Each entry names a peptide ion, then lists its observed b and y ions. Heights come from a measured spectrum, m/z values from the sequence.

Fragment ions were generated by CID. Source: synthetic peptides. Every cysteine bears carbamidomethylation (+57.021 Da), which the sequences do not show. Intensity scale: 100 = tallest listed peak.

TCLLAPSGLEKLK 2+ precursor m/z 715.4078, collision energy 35
260.197|1 y2
262.086|8 b2
344.224|1 y6^2+
375.170|19 b3
388.292|2 y3
436.266|1 y8^2+
471.785|2 y9^2+
488.254|8 b4
517.334|1 y4
528.327|1 y10^2+
559.291|11 b5
584.869|8 y11^2+
630.419|1 y5
642.355|1 b12^2+
656.344|1 b6
664.884|3 y12^2+
687.440|3 y6
743.376|1 b7
774.472|3 y7
800.397|1 b8
871.525|100 y8
913.481|1 b9
942.562|50 y9
1042.524|2 b10
1055.646|24 y10
1168.730|12 y11
1170.619|1 b11
1283.703|4 b12
1328.761|1 y12

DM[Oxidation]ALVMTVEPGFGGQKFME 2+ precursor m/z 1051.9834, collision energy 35
334.107|2 b3
426.169|5 y3
447.191|4 b4
546.259|17 b5
549.258|2 y10^2+
554.264|4 y4
663.313|2 y12^2+
677.300|11 b6
682.323|4 y5
739.344|7 y6
778.347|12 b7
779.357|3 y14^2+
796.366|15 y7
828.892|5 y15^2+
839.402|6 b16^2+
877.416|24 b8
885.434|10 y16^2+
912.937|16 b17^2+
920.952|19 y17^2+
943.434|11 y8
978.457|98 b18^2+
994.470|80 y18^2+
1000.456|15 y9
1006.458|38 b9
1097.508|100 y10
1103.511|3 b10
1160.533|4 b11
1226.551|49 y11
1307.601|11 b12
1325.620|12 y12
1364.622|6 b13
1421.644|2 b14
1426.667|24 y13
1549.703|7 b15
1557.708|15 y14
1656.776|7 y15
1677.797|6 b16
1769.860|1 y16
1824.866|2 b17
1840.897|1 y17

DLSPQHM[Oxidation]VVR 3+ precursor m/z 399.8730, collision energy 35
175.119|3 y1
187.132|2 y3^2+
229.118|15 b2
274.187|1 y2
316.150|6 b3
329.179|3 y5^2+
339.664|1 b6^2+
373.256|2 y3
393.208|4 y6^2+
413.182|1 b7^2+
413.203|1 b4
441.734|21 y7^2+
462.716|1 b8^2+
485.250|100 y8^2+
512.250|2 b9^2+
520.291|1 y4
541.262|1 b5
541.792|1 y9^2+
657.350|1 y5
678.321|1 b6
785.409|1 y6
825.356|1 b7
882.461|1 y7
924.424|1 b8
969.493|1 y8

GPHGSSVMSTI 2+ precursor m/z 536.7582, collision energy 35
155.081|1 b2
233.150|27 y2
292.140|3 b3
311.651|1 b7^2+
320.182|20 y3
349.162|1 b4
377.171|7 b8^2+
420.687|5 b9^2+
436.194|6 b5
451.222|21 y4
471.211|71 b10^2+
508.247|2 y10^2+
523.226|4 b6
550.291|2 y5
622.294|45 b7
637.323|2 y6
724.355|1 y7
753.335|100 b8
781.376|3 y8
840.367|68 b9
918.435|1 y9
941.415|25 b10

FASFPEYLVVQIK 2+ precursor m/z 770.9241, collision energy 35
219.113|1 b2
260.197|3 y2
306.145|5 b3
350.242|1 y6^2+
388.255|6 y3
453.213|7 b4
487.324|14 y4
496.295|1 y8^2+
544.821|14 y9^2+
550.266|2 b5
586.392|9 y5
618.355|7 y10^2+
661.871|8 y11^2+
679.309|5 b6
697.390|5 y12^2+
699.476|7 y6
842.372|4 b7
862.540|4 y7
955.456|4 b8
991.582|3 y8
1054.524|8 b9
1088.635|100 y9
1153.593|6 b10
1235.703|7 y10
1281.651|6 b11
1322.735|11 y11
1393.773|2 y12
1394.735|4 b12

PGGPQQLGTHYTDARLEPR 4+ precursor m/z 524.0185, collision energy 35
155.081|1 b2
175.119|1 y1
201.111|1 y3^2+
212.103|1 b3
224.138|1 y5^3+
247.817|1 y6^3+
272.172|17 y2
286.159|1 y7^3+
309.156|1 b4
319.842|1 y8^3+
335.703|1 y5^2+
371.222|100 y6^2+
374.196|1 y9^3+
401.214|1 y3
419.883|2 y10^3+
428.735|1 y7^2+
437.214|1 b5
453.565|1 y11^3+
472.572|2 y12^3+
479.259|1 y8^2+
487.246|2 b10^2+
510.267|3 y13^3+
514.298|3 y4
527.259|1 b15^3+
560.791|4 y9^2+
564.953|3 b16^3+
565.273|3 b6
568.778|1 b11^2+
595.639|1 y15^3+
619.302|2 b12^2+
627.990|5 y16^3+
629.320|2 y10^2+
640.318|1 b18^3+
646.998|7 y17^3+
670.399|1 y5
676.815|85 b13^2+
679.844|2 y11^2+
708.355|8 y12^2+
712.334|1 b14^2+
735.378|1 b8
741.437|1 y6
764.897|3 y13^2+
836.426|1 b9
856.464|1 y7
892.956|1 y15^2+
911.448|1 b17^2+
957.511|1 y8
959.974|1 b18^2+
969.993|1 y17^2+
973.485|1 b10
1120.575|1 y9
1136.548|1 b11
1237.596|1 b12
1257.633|1 y10

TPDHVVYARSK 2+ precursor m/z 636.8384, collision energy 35
199.108|2 b2
234.145|2 y2
312.677|1 y5^2+
314.135|10 b3
325.169|1 b6^2+
362.211|1 y6^2+
390.246|6 y3
411.745|1 y7^2+
442.219|1 b8^2+
451.194|14 b4
461.283|12 y4
480.275|83 y8^2+
520.270|13 b9^2+
537.788|60 y9^2+
550.262|44 b5
563.786|18 b10^2+
586.315|24 y10^2+
624.346|41 y5
649.330|10 b6
723.415|100 y6
812.394|5 b7
822.483|44 y7
883.431|4 b8
959.542|21 y8
1039.532|4 b9
1074.569|7 y9
1126.564|1 b10
1171.622|1 y10

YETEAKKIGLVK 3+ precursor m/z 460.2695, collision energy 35
147.113|1 y1
246.181|1 y2
265.189|16 y5^2+
293.113|11 b2
329.237|2 y6^2+
359.265|1 y3
361.671|1 b6^2+
393.284|1 y7^2+
394.161|2 b3
416.287|5 y4
425.719|1 b7^2+
428.803|9 y8^2+
482.261|1 b8^2+
493.324|2 y9^2+
523.203|1 b4
529.371|4 y5
543.848|100 y10^2+
567.314|1 b10^2+
594.241|1 b5
608.369|21 y11^2+
616.848|3 b11^2+
657.466|2 y6
722.336|1 b6
785.561|1 y7
850.430|1 b7
856.598|1 y8
963.515|1 b8
985.640|1 y9
1020.536|1 b9
1086.688|1 y10

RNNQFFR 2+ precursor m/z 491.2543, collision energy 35
175.119|59 y1
257.130|4 b4^2+
271.151|10 b2
322.187|11 y2
330.664|3 b5^2+
356.182|5 y5^2+
385.194|14 b3
404.198|3 b6^2+
413.204|5 y6^2+
469.256|45 y3
513.253|47 b4
597.314|17 y4
660.321|80 b5
711.357|27 y5
807.390|100 b6
825.400|66 y6

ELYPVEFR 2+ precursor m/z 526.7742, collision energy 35
175.119|2 y1
243.134|8 b2
322.187|23 y2
324.179|77 y5^2+
405.711|40 y6^2+
406.197|40 b3
451.230|21 y3
462.253|1 y7^2+
503.250|1 b4
550.298|6 y4
602.318|1 b5
647.351|100 y5
731.361|1 b6
810.414|17 y6
878.429|1 b7
923.499|1 y7

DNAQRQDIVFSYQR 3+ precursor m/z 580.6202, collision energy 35
175.119|1 y1
230.077|2 b2
233.624|1 y3^2+
277.140|1 y4^2+
301.114|1 b3
303.178|6 y2
350.674|22 y5^2+
357.170|1 b6^2+
400.208|15 y6^2+
414.683|4 b7^2+
429.173|1 b4
466.241|24 y3
471.225|62 b8^2+
514.264|1 y8^2+
520.760|94 b9^2+
553.273|63 y4
594.294|22 b10^2+
637.810|22 b11^2+
656.344|3 y10^2+
700.341|100 y5
713.333|1 b6
719.341|4 b12^2+
720.373|5 y11^2+
755.892|5 y12^2+
783.371|6 b13^2+
799.410|46 y6
812.913|1 y13^2+
828.359|6 b7
912.494|2 y7
941.444|18 b8
1027.521|1 y8
1040.512|13 b9
1187.580|1 b10

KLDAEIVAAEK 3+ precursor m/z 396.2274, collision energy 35
121.597|1 b2^2+
147.113|3 y1
179.110|1 b3^2+
209.618|9 y4^2+
242.186|1 b2
259.153|47 y5^2+
276.155|3 y2
279.150|10 b5^2+
315.695|24 y6^2+
335.692|26 b6^2+
347.193|32 y3
357.213|2 b3
385.226|100 b7^2+
415.735|2 y8^2+
418.230|88 y4
420.745|31 b8^2+
428.250|6 b4
456.263|17 b9^2+
473.248|2 y9^2+
517.298|49 y5
520.785|4 b10^2+
529.790|3 y10^2+
557.293|49 b5
630.382|9 y6
670.377|52 b6
759.425|1 y7
769.445|11 b7
840.483|1 b8

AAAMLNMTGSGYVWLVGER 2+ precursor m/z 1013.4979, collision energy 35
345.159|1 b4
361.183|37 y3
458.243|5 b5
460.251|21 y4
572.286|6 b6
573.336|44 y5
583.304|1 y10^2+
611.814|1 y11^2+
662.338|1 y12^2+
703.327|14 b7
727.858|1 y13^2+
759.415|100 y6
784.880|3 y14^2+
804.374|13 b8
858.483|35 y7
861.396|6 b9
942.461|9 y17^2+
948.428|14 b10
977.979|3 y18^2+
1005.449|3 b11
1021.547|15 y8
1078.568|44 y9
1165.600|27 y10
1168.513|18 b12
1222.621|66 y11
1267.581|43 b13
1323.669|49 y12
1453.660|26 b14
1454.710|32 y13
1566.744|14 b15
1568.753|24 y14
1665.813|49 b16
1681.837|5 y15
1722.834|2 b17
1851.877|5 b18